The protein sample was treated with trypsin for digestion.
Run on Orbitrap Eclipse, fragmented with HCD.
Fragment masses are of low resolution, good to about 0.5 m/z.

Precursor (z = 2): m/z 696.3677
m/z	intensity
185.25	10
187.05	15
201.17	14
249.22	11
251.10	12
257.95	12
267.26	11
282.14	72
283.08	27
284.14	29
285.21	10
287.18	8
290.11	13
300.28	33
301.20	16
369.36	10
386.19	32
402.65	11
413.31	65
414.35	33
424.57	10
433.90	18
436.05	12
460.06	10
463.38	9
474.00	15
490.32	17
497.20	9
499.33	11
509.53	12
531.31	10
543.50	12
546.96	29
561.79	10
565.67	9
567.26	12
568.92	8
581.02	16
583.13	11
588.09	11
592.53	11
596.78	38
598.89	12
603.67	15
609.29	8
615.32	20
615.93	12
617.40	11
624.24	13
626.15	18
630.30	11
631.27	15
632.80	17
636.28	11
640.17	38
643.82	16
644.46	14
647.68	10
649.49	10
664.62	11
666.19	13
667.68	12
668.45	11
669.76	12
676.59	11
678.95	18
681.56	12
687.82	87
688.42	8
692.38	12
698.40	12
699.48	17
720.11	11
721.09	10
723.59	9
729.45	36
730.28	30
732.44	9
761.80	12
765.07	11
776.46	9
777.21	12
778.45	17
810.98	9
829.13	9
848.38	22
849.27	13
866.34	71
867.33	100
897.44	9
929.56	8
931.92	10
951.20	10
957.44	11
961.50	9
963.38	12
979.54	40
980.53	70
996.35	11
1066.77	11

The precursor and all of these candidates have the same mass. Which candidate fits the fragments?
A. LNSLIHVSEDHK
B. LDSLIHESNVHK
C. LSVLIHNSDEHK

Selected: C, LSVLIHNSDEHK. Matched b and y ions per candidate: 6 for A, 5 for B and 14 for C.

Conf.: 99%
Fragment assignments:
  201.17 b2
  282.14 b3-H2O
  284.14 y2
  300.28 b3
  413.31 b4 or y3
  433.90 y7++
  490.32 y8++ or b9++
  596.78 y10++
  615.32 y5
  640.17 y11++
  687.82 parent-H2O++
  729.45 y6
  848.38 y7-H2O
  849.27 y7-H2O 13C
  866.34 y7
  961.50 b9-H2O or y8-H2O
  979.54 y8